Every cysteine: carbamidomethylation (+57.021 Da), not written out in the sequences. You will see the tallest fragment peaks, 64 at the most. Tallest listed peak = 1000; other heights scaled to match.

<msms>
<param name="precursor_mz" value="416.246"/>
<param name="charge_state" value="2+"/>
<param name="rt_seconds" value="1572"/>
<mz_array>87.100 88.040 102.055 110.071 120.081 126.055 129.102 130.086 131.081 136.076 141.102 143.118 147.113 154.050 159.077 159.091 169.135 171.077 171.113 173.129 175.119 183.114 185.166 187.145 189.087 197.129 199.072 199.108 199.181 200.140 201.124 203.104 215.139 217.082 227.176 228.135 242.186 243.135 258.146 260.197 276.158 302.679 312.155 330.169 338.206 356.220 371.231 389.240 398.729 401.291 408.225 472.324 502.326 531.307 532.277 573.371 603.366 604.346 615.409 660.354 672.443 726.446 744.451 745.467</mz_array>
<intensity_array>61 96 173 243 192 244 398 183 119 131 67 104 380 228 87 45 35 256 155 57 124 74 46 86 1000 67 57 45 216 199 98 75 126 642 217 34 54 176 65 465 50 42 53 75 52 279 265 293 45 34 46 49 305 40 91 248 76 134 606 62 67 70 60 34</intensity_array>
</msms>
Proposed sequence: SELIELK - 0.98
Molecular formula: C37H66N8O13
Matched intensity: 60%
Measured neutral mass: 830.477 Da
Order not fixed by the main ion series: none
Marked peaks: 102.055 = E immonium; 129.102 = y1-H2O; 130.086 = y1-NH3; 147.113 = y1; 189.087 = a2; 199.072 = b2-H2O; 199.181 = int(LI-CO); 215.139 = int(EL-CO); 217.082 = b2; 227.176 = int(LI); 242.186 = y2-H2O; 243.135 = int(EL); 260.197 = y2; 312.155 = b3-H2O; 330.169 = b3; 338.206 = int(ELI-H2O); 356.220 = int(ELI); 371.231 = y3-H2O; 389.240 = y3; 502.326 = y4; 615.409 = y5; 726.446 = y6-H2O; 744.451 = y6

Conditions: Sample details: organism: Plasmodium falciparum; strain: NF54; extract: streptavidin pull-down of biotinylated proteins; method: nanoLC-MS/MS Orbitrap Exploris 480 DDA positive mode. The protein sample was treated with trypsin for digestion. The spectra were recorded with HCD fragmentation.